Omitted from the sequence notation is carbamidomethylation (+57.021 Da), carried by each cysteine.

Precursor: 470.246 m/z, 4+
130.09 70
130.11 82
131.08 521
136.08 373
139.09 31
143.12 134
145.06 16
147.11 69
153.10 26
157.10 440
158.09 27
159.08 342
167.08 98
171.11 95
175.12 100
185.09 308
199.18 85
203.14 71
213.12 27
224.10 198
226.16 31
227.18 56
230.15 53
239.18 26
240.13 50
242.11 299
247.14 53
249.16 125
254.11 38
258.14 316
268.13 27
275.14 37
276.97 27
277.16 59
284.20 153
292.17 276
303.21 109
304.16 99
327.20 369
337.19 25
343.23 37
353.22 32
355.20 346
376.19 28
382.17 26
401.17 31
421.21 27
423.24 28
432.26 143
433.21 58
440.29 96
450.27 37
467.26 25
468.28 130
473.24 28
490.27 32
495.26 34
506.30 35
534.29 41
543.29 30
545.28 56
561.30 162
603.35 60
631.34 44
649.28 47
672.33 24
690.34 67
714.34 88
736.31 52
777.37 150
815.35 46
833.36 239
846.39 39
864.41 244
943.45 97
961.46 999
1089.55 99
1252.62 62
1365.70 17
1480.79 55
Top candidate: GTPSGILYKPSSEEERK (confidence 99%)
Modified residues: none | Molecular formula: C81H132N22O29 | Calculated mass: 1876.9531 Da | Matched intensity: 76% | Protein match: CD5 molecule like (CD5L, A0A9L0TP99) | Protein positions: 114-130 | Observed mass: 1876.955 Da | Order taken from the database: G1-T2, P3-I6
Annotated peaks:
- 130.09: y1-NH3
- 131.08: a2
- 136.08: immonium Y
- 143.12: int(GI-CO)
- 145.06: int(SG)
- 147.11: y1
- 157.10: int(PS-CO)
- 159.08: b2
- 167.08: int(PS-H2O)
- 171.11: int(GI)
- 185.09: int(PS)
- 199.18: int(IL-CO)
- 224.10: int(PSG-H2O)
- 226.16: int(KP)
- 227.18: int(IL)
- 240.13: int(SGI-H2O)
- 242.11: int(PSG)
- 249.16: int(LY-CO)
- 258.14: int(SGI)
- 277.16: int(LY)
- 284.20: int(GIL)
- 292.17: int(YK)
- 303.21: y2
- 355.20: int(PSGI)
- 382.17: b5-H2O
- 401.17: int(PSSE)
- 432.26: y3
- 468.28: int(PSGIL)
- 495.26: b6-H2O
- 543.29: y4-H2O
- 545.28: y9^2
- 561.30: y4
- 631.34: int(PSGILY)
- 672.33: y5-H2O
- 690.34: y5
- 777.37: y6
- 846.39: y7-H2O
- 864.41: y7
- 943.45: y8-H2O
- 961.46: y8
- 1089.55: y9
- 1252.62: y10
- 1365.70: y11

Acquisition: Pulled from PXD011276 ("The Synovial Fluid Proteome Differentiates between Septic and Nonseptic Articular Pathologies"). Sample species: Equus caballus. Recorded for this sample: material: synovial fluid; health: healthy; collection: post mortem, abattoir; extract: ProteoMiner low-abundance protein enrichment, on-bead tryptic digest. The proteins underwent trypsin digestion. Acquired on Q Exactive.